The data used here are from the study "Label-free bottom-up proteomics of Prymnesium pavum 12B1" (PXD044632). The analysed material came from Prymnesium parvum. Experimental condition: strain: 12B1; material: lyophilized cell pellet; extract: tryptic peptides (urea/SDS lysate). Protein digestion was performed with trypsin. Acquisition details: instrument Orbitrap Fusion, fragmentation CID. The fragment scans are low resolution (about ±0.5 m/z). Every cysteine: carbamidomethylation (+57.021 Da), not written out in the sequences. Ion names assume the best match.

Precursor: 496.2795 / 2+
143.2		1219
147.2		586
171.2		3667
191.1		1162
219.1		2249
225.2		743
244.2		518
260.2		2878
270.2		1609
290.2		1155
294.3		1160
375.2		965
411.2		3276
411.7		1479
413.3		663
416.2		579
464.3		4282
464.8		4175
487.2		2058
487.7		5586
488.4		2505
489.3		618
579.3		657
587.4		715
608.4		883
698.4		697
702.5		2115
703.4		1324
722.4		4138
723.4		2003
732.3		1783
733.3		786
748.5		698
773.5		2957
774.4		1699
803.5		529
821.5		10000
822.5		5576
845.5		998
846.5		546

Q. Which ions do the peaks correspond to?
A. 143.2 -> a2 | 147.2 -> y1 | 171.2 -> b2 | 270.2 -> b3 | 294.3 -> y2 | 411.2 -> y7++ | 487.7 -> precursor-H2O++ | 608.4 -> y5 | 698.4 -> b7 | 722.4 -> y6 | 723.4 -> y6 M+1 | 803.5 -> y7-H2O | 821.5 -> y7 | 822.5 -> y7 M+1 | 845.5 -> b8 | 846.5 -> b8 M+1

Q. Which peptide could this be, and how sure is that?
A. {"AVVNSNLFK": "very strong, 99%"}

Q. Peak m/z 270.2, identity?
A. At m/z 270.2 the ion is b3, which denotes the first 3 residues (AVV), charge 1+.

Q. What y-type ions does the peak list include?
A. y1, y2, y5, y6 and y7.

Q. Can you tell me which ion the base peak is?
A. m/z 821.5 is identified as y7, representing the last 7 residues (VNSNLFK), charge 1+.